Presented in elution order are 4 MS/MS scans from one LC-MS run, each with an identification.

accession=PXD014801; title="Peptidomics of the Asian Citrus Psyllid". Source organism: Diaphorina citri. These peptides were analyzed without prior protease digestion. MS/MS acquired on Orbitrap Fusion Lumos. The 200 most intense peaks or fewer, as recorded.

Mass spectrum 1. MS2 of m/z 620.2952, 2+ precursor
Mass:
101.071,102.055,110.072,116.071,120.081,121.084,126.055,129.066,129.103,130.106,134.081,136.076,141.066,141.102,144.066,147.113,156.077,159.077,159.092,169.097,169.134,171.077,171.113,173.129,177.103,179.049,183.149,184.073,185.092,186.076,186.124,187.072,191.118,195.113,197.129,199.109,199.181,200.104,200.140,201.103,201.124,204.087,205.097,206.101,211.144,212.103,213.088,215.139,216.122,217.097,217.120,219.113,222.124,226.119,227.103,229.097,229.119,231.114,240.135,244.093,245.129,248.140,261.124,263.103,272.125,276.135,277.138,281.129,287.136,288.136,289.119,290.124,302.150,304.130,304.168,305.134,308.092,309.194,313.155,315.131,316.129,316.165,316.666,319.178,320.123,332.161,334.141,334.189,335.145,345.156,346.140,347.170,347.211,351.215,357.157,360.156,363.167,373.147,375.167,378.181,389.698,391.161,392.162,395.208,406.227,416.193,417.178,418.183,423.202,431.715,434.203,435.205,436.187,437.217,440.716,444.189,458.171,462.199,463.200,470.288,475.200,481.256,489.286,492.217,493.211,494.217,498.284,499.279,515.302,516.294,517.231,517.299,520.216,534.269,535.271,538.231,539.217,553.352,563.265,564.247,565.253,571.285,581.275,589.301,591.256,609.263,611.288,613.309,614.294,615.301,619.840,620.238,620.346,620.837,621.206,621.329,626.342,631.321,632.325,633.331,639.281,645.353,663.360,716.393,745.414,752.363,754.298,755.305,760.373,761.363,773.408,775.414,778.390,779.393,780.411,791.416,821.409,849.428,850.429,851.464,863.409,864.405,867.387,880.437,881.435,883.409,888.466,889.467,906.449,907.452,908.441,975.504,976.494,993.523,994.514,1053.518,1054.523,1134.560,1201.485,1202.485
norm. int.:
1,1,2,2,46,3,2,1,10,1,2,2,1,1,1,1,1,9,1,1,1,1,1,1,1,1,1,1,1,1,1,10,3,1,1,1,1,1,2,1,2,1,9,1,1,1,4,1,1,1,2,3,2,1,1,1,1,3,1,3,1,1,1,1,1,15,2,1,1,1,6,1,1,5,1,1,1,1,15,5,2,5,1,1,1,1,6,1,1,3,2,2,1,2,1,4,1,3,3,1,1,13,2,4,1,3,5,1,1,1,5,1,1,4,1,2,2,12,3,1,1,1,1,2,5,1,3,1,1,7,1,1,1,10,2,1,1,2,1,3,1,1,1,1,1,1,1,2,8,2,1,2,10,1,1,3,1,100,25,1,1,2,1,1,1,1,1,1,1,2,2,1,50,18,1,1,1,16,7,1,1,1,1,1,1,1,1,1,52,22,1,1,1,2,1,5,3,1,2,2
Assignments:
437.217 → y3
534.269 → y4
631.321 → y5
316.165 → y5 2+
778.390 → y6
389.698 → y6 2+
849.428 → y7
906.449 → y8
1053.518 → y9
187.072 → b2
334.141 → b3
391.161 → b4
462.199 → b5
609.263 → b6
263.103 → y2-H2O
613.309 → y5-H2O
614.294 → y5-NH3
760.373 → y6-H2O
761.363 → y6-NH3
316.129 → b3-H2O
373.147 → b4-H2O
444.189 → b5-H2O
591.256 → b6-H2O
159.077 → a2
363.167 → a4
434.203 → a5
581.275 → a6
611.288 → precursor-H2O 2+
101.071 → internal GA-CO
129.066 → internal GA
177.103 → internal FG-CO
191.118 → internal AF-CO
195.113 → internal PP
205.097 → internal FG
219.113 → internal AF
245.129 → internal FP
276.135 → internal AFG
347.170 → internal AFGA
351.215 → internal PPR
423.202 → internal FGAF
498.284 → internal FPPR
120.081 → immonium F
121.084 → immonium F iso1
206.101 → internal FG iso1
277.138 → internal AFG iso1
316.666 → y5 2+ iso1
335.145 → b3 iso1
392.162 → b4 iso1
435.205 → a5 iso1
463.200 → b5 iso1
535.271 → y4 iso1
615.301 → y5-NH3 iso1
632.325 → y5 iso1
633.331 → y5 iso2
779.393 → y6 iso1
850.429 → y7 iso1
907.452 → y8 iso1
1054.523 → y9 iso1
Proposed sequence: DAFGAFPPRFD 0.98
Mods: none | Molecular formula: C59H78N14O16 | From protein: Myosin heavy chain, muscle-like (LOC103512418, A0A3Q0IZQ4) | Protein's organism: Diaphorina citri

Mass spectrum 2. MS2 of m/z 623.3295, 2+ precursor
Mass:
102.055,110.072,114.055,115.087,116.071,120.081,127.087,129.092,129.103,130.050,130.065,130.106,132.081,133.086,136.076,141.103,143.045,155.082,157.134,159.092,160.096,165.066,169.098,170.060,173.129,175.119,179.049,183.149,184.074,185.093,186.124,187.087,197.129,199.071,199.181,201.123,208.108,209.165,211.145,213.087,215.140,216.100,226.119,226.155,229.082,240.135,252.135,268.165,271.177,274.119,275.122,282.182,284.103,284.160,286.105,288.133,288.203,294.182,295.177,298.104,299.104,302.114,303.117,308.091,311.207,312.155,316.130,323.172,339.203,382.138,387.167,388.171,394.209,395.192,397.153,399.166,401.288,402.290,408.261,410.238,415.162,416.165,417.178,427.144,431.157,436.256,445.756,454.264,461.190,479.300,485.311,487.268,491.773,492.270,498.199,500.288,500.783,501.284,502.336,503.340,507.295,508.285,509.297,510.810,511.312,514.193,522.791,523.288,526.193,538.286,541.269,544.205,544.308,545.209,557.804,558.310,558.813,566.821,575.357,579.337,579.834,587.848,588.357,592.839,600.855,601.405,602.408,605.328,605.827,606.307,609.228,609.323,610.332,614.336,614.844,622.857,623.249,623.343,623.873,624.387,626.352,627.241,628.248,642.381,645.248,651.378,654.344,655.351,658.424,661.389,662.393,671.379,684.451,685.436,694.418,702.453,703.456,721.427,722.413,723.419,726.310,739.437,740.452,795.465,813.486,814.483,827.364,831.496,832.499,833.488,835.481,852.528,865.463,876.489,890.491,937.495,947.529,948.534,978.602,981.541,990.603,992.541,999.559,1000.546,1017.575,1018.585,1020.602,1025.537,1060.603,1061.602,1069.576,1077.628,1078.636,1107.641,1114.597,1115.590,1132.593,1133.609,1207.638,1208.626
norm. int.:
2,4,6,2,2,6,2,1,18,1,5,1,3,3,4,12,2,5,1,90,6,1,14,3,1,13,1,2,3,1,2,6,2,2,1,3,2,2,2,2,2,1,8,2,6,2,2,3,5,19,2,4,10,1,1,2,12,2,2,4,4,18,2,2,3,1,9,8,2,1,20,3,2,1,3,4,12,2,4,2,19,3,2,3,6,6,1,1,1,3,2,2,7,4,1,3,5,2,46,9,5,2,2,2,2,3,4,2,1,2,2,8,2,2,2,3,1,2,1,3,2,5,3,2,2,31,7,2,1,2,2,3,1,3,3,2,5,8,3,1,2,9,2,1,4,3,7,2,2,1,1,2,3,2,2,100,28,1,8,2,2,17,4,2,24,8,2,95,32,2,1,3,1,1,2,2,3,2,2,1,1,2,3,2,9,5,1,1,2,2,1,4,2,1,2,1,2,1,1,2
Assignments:
175.119 → y1
288.203 → y2
401.288 → y3
502.336 → y4
601.405 → y5
702.453 → y6
831.496 → y7
1017.575 → y8
1132.593 → y9
114.055 → b1
229.082 → b2
415.162 → b3
544.205 → b4
645.248 → b5
271.177 → y2-NH3
485.311 → y4-NH3
813.486 → y7-H2O
999.559 → y8-H2O
1000.546 → y8-NH3
500.288 → y8-H2O 2+
500.783 → y8-NH3 2+
1114.597 → y9-H2O
557.804 → y9-H2O 2+
397.153 → b3-H2O
526.193 → b4-H2O
627.241 → b5-H2O
726.310 → b6-H2O
827.364 → b7-H2O
387.167 → a3
173.129 → internal TV-CO
197.129 → internal TI-H2O
201.123 → internal TV
215.140 → internal TI
274.119 → internal DW-CO
288.133 → internal WE-CO
302.114 → internal DW
316.130 → internal WE
399.166 → internal WET-H2O
417.178 → internal WET
431.157 → internal DWE
102.055 → immonium E
159.092 → immonium W
160.096 → immonium W iso1
275.122 → internal DW-CO iso1
303.117 → internal DW iso1
388.171 → a3 iso1
402.290 → y3 iso1
416.165 → b3 iso1
501.284 → y8-NH3 2+ iso1
503.340 → y4 iso1
545.209 → b4 iso1
602.408 → y5 iso1
628.248 → b5-H2O iso1
703.456 → y6 iso1
814.483 → y7-H2O iso1
832.499 → y7 iso1
1018.585 → y8 iso1
Proposed sequence: [Acetyl]-ADWETVTILR 0.99
Mods: acetylation on the N-terminus | Molecular formula: C56H88N14O18

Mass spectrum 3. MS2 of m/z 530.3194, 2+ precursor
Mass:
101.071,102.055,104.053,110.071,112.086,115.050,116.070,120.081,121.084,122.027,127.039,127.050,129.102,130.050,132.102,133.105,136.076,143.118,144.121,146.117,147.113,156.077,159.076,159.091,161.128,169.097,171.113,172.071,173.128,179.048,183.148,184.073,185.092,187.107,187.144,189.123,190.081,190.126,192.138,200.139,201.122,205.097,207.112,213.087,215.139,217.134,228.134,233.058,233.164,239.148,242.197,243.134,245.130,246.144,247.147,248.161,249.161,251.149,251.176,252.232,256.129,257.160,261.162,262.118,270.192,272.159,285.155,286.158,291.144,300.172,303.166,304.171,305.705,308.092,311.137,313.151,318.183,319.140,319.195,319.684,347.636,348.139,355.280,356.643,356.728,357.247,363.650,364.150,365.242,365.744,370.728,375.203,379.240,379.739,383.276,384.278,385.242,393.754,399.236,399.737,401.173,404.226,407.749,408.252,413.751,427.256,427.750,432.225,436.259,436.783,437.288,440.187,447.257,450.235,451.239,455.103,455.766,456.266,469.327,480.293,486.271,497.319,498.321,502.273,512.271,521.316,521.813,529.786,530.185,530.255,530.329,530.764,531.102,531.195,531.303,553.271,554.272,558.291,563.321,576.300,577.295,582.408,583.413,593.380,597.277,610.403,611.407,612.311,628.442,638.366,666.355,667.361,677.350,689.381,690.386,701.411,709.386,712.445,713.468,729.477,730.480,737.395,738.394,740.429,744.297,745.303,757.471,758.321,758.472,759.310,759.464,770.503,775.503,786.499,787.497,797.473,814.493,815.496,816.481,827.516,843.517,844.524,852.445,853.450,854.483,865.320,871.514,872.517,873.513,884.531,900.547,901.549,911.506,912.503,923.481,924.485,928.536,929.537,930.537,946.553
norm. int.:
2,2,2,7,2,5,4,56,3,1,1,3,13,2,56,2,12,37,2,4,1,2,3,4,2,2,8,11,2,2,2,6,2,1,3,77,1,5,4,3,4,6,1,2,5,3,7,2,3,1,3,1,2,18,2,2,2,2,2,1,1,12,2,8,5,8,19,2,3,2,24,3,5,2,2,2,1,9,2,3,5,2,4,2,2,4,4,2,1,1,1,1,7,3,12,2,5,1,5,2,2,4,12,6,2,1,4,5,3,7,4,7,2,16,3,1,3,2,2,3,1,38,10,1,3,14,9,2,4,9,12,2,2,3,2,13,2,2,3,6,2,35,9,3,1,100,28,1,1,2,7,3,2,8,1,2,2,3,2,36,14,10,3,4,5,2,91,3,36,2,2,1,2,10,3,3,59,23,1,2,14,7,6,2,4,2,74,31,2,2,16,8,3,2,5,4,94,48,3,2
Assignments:
132.102 → y1
189.123 → y2
246.144 → y3
303.166 → y4
450.235 → y5
563.321 → y6
270.192 → b2
383.276 → b3
497.319 → b4
610.403 → b5
305.705 → b5 2+
757.471 → b6
379.240 → b6 2+
814.493 → b7
407.749 → b7 2+
871.514 → b8
436.259 → b8 2+
928.536 → b9
171.113 → y2-H2O
228.134 → y3-H2O
285.155 → y4-H2O
480.293 → b4-NH3
593.380 → b5-NH3
370.728 → b6-NH3 2+
797.473 → b7-NH3
399.236 → b7-NH3 2+
854.483 → b8-NH3
427.256 → b8-H2O 2+
427.750 → b8-NH3 2+
911.506 → b9-NH3
455.766 → b9-H2O 2+
242.197 → a2
355.280 → a3
469.327 → a4
582.408 → a5
729.477 → a6
786.499 → a7
843.517 → a8
521.316 → precursor-H2O 2+
115.050 → internal GG
172.071 → internal GGG
205.097 → internal FG
233.164 → internal LF-CO
261.162 → internal LF
262.118 → internal FGG
318.183 → internal LFG
319.140 → internal FGGG
375.203 → internal NLF
432.225 → internal NLFG
112.086 → immonium R-NH3
120.081 → immonium F
121.084 → immonium F iso1
133.105 → y1 iso1
190.126 → y2 iso1
247.147 → y3 iso1
286.158 → y4-H2O iso1
304.171 → y4 iso1
379.739 → b6 2+ iso1
384.278 → b3 iso1
399.737 → b7-NH3 2+ iso1
408.252 → b7 2+ iso1
451.239 → y5 iso1
456.266 → b9-H2O 2+ iso1
498.321 → b4 iso1
521.813 → precursor-H2O 2+ iso1
583.413 → a5 iso1
611.407 → b5 iso1
730.480 → a6 iso1
758.472 → b6 iso1
787.497 → a7 iso1
815.496 → b7 iso1
844.524 → a8 iso1
872.517 → b8 iso1
873.513 → b8 iso2
912.503 → b9-NH3 iso1
929.537 → b9 iso1
930.537 → b9 iso2
Proposed sequence: RILNLFGGGI 0.98
Mods: none | Molecular formula: C49H82N14O12

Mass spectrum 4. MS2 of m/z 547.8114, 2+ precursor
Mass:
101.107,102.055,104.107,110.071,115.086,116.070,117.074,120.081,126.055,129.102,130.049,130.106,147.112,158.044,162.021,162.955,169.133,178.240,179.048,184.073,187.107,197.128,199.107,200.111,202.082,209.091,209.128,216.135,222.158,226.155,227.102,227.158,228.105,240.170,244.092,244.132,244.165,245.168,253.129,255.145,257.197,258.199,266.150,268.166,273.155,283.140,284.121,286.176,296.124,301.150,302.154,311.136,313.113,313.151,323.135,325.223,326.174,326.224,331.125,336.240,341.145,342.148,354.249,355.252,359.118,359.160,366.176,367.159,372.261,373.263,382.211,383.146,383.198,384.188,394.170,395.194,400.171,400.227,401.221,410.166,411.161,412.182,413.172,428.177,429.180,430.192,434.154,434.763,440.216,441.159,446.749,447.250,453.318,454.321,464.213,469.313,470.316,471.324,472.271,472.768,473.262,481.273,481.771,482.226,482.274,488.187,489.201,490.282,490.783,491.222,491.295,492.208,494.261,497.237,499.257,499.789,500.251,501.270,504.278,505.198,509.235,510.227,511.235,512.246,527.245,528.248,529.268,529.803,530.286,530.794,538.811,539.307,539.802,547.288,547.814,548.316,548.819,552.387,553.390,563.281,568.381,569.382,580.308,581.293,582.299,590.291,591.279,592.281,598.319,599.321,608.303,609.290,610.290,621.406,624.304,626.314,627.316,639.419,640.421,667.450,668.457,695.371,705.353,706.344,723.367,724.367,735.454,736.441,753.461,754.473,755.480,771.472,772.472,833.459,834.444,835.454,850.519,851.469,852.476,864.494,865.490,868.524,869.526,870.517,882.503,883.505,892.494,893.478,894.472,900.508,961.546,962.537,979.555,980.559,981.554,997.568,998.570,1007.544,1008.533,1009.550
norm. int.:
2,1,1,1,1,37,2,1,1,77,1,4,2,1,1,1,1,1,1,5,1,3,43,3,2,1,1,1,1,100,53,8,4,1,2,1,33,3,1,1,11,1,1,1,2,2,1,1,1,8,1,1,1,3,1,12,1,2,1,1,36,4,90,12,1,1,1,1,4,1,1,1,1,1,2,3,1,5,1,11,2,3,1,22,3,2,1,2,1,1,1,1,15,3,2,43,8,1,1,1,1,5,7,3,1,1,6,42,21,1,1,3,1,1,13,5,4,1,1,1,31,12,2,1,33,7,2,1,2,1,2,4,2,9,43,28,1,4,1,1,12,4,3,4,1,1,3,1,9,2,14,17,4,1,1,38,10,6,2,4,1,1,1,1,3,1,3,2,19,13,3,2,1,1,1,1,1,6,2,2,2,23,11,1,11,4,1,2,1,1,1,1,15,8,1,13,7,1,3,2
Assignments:
116.070 → y1
244.165 → y2
372.261 → y3
469.313 → y4
568.381 → y5
667.450 → y6
868.524 → y8
434.763 → y8 2+
997.568 → y9
227.102 → b2
341.145 → b3
428.177 → b4
527.245 → b5
626.314 → b6
723.367 → b7
851.469 → b8
979.555 → b9
490.282 → b9 2+
226.155 → y2-H2O
354.249 → y3-H2O
850.519 → y8-H2O
209.091 → b2-H2O
323.135 → b3-H2O
410.166 → b4-H2O
509.235 → b5-H2O
608.303 → b6-H2O
609.290 → b6-NH3
705.353 → b7-H2O
706.344 → b7-NH3
961.546 → b9-H2O
962.537 → b9-NH3
481.273 → b9-H2O 2+
481.771 → b9-NH3 2+
199.107 → a2
313.151 → a3
598.319 → a6
695.371 → a7
538.811 → precursor-H2O 2+
547.814 → precursor 2+
169.133 → internal VP-CO
184.073 → internal NS-H2O
187.107 → internal SV
197.128 → internal VP
202.082 → internal NS
244.092 → internal EN
257.197 → internal KK
268.166 → internal SVV-H2O
283.140 → internal NSV-H2O
286.176 → internal SVV
301.150 → internal NSV
313.113 → internal ENS-H2O
325.223 → internal VPK
331.125 → internal ENS
430.192 → internal ENSV
453.318 → internal VPKK
101.107 → immonium K
102.055 → immonium E
117.074 → y1 iso1
200.111 → a2 iso1
227.158 → y2-H2O iso1
228.105 → b2 iso1
245.168 → y2 iso1
258.199 → internal KK iso1
302.154 → internal NSV iso1
326.224 → internal VPK iso1
342.148 → b3 iso1
355.252 → y3-H2O iso1
373.263 → y3 iso1
429.180 → b4 iso1
454.321 → internal VPKK iso1
470.316 → y4 iso1
482.274 → b9-NH3 2+ iso1
490.783 → b9 2+ iso1
528.248 → b5 iso1
548.316 → precursor 2+ iso1
548.819 → precursor 2+ iso2
569.382 → y5 iso1
599.321 → a6 iso1
610.290 → b6-NH3 iso1
627.316 → b6 iso1
668.457 → y6 iso1
724.367 → b7 iso1
852.476 → b8 iso1
869.526 → y8 iso1
980.559 → b9 iso1
981.554 → b9 iso2
998.570 → y9 iso1
Proposed sequence: PENSVVPKKP 0.99
Mods: none | Molecular formula: C49H83N13O15 | From protein: Uncharacterized protein LOC103515738 isoform X1 (LOC103515738, A0A1S3DC18) | Protein's organism: Diaphorina citri